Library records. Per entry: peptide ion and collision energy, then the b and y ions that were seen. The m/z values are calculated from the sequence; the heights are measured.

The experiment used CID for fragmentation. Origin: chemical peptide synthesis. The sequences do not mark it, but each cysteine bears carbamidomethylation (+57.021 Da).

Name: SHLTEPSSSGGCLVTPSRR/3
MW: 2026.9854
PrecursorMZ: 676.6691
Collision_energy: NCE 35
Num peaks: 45
220.119 1 b4(2+)
225.098 13 b2
258.156 1 y4(2+)
331.220 1 y2
333.166 1 b6(2+)
338.182 12 b3
358.214 1 y6(2+)
414.756 1 y7(2+)
418.252 1 y3
420.198 1 b8(2+)
439.230 3 b4
492.225 1 b10(2+)
494.771 1 y8(2+)
515.305 1 y4
523.282 1 y9(2+)
551.793 1 y10(2+)
568.273 11 b5
595.309 3 y11(2+)
600.751 1 b12(2+)
616.353 1 y5
657.293 2 b13(2+)
665.325 4 b6
682.341 1 y13(2+)
706.827 1 b14(2+)
715.421 1 y6
730.867 67 y14(2+)
752.357 1 b7
757.351 1 b15(2+)
795.389 19 y15(2+)
805.878 1 b16(2+)
828.505 1 y7
839.389 1 b8
845.912 83 y16(2+)
902.455 100 y17(2+)
927.444 1 b18(2+)
970.984 1 y18(2+)
983.443 1 b10
988.536 1 y8
1040.464 1 b11
1045.557 1 y9
1102.579 1 y10
1189.611 1 y11
1200.495 1 b12
1313.579 1 b13
1513.695 1 b15

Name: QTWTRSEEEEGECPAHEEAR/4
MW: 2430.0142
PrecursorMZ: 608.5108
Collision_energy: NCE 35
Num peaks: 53
175.119 1 y1
188.103 1 y3(2+)
214.438 1 y5(3+)
230.114 3 b2
238.117 1 y6(3+)
246.156 22 y2
270.468 2 y7(3+)
321.154 11 y5(2+)
323.812 2 y8(3+)
337.174 2 b5(2+)
356.672 1 y6(2+)
366.826 2 y9(3+)
375.199 6 y3
385.833 5 y10(3+)
405.199 31 y7(2+)
416.193 2 b3
428.847 6 y11(3+)
445.212 3 b7(2+)
485.214 68 y8(2+)
504.241 14 y4
509.733 5 b8(2+)
517.241 4 b4
549.735 16 y9(2+)
574.254 6 b9(2+)
578.246 100 y10(2+)
586.901 13 y15(3+)
638.776 11 b10(2+)
638.934 11 y16(3+)
641.300 19 y5
642.767 53 y11(2+)
667.286 5 b11(2+)
672.617 7 y17(3+)
673.342 17 b5
686.282 1 b17(3+)
707.289 32 y12(2+)
712.337 5 y6
731.808 5 b12(2+)
734.643 88 y18(3+)
760.374 1 b6
768.326 8 y19(3+)
771.810 24 y13(2+)
809.390 14 y7
811.823 4 b13(2+)
860.349 1 b14(2+)
879.847 2 y15(2+)
889.416 1 b7
895.868 1 b15(2+)
957.898 1 y16(2+)
969.421 1 y8
1018.459 1 b8
1028.919 1 b17(2+)
1098.463 1 y9
1101.461 1 y18(2+)

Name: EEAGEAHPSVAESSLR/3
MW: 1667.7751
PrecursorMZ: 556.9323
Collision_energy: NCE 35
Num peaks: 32
175.119 4 y1
188.121 1 y3(2+)
259.092 4 b2
288.203 6 y2
296.158 2 y5(2+)
330.130 2 b3
331.677 11 y6(2+)
375.235 13 y3
381.211 4 y7(2+)
387.151 2 b4
411.175 3 b8(2+)
454.691 6 b9(2+)
462.267 20 y4
473.254 23 y9(2+)
504.225 1 b10(2+)
516.194 4 b5
541.783 41 y10(2+)
577.302 100 y11(2+)
587.231 1 b6
591.310 16 y5
604.265 4 b12(2+)
641.823 18 y12(2+)
662.347 21 y6
670.334 45 y13(2+)
691.297 10 b14(2+)
705.852 49 y14(2+)
724.290 5 b7
761.415 4 y7
770.374 2 y15(2+)
848.447 9 y8
908.374 1 b9
945.500 4 y9

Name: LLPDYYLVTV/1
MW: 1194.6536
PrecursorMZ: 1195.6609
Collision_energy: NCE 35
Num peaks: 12
431.286 1 y4
439.255 1 b4
594.350 1 y5
602.318 5 b5
757.413 2 y6
765.382 28 b6
872.440 1 y7
878.466 26 b7
969.493 20 y8
977.534 100 b8
1078.582 28 b9
1082.577 1 y9